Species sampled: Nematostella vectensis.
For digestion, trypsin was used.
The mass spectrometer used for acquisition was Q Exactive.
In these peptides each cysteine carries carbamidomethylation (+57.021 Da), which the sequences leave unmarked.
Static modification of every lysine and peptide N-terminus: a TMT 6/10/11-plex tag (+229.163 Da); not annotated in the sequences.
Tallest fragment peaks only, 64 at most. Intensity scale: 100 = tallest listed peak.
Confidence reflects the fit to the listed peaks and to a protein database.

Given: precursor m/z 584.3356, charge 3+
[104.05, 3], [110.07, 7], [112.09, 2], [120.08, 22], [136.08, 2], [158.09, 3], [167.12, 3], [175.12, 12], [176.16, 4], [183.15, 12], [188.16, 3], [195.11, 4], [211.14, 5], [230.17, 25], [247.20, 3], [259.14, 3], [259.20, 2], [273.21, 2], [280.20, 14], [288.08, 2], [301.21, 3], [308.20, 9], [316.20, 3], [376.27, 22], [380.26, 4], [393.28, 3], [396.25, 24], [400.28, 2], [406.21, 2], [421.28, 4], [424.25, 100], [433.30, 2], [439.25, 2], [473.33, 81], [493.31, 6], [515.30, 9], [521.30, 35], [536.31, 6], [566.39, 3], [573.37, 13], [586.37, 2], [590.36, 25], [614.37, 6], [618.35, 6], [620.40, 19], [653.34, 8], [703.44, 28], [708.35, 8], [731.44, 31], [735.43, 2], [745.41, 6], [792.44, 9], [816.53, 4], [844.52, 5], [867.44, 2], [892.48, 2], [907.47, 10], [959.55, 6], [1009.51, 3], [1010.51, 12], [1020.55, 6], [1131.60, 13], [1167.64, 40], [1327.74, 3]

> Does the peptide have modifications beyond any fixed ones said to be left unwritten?
No modification to report.

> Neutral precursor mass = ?
Computed: 1749.985 Da. Method: (m/z − 1.00728) × 3.

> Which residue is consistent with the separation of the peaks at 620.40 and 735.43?
Spacing 115.03 -> aspartate (D), residue mass 115.03.

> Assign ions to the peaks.
y1 +K	376.27
y2 +P	473.33
y3 +F	620.40
y4 +D	735.43
y5 +G	792.44
y6 +D	907.47
y7 +I	1020.55
y10 +PPI	1327.74
b2 +GH	424.25
b3 +P	521.30
b4 +P	618.35
b5 +I	731.44
b6 +I	844.52
b7 +D	959.55
b9 +GD	1131.60
a1	259.20
a2	396.25
a3	493.31
a4	590.36
a5	703.44
a6	816.53
int. PP-CO	167.12
int. PI-CO	183.15
int. PP	195.11
int. PI	211.14
int. DGD	288.08
int. PPI	308.20
int. PPII	421.28
int. PIID	439.25
int. PPIID	536.31
immonium H	110.07
immonium F	120.08
whole tag	230.17

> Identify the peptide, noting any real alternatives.
GHPPIIDGDFPK
Match probability: 0.99
Alternative assignments: none

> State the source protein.
Nuclear migration protein nudC (NEMVEDRAFT_v1g161193, A7RPB6), residues 198 to 209.

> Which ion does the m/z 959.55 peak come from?
That's b7 at m/z 959.55, in other words the first 7 residues (GHPPIID), charge 1+.

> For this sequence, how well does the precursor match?
With a calculated m/z of 584.3346, the error comes to +1.7 ppm.

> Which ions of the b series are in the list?
b2, b3, b4, b5, b6, b7 and b9.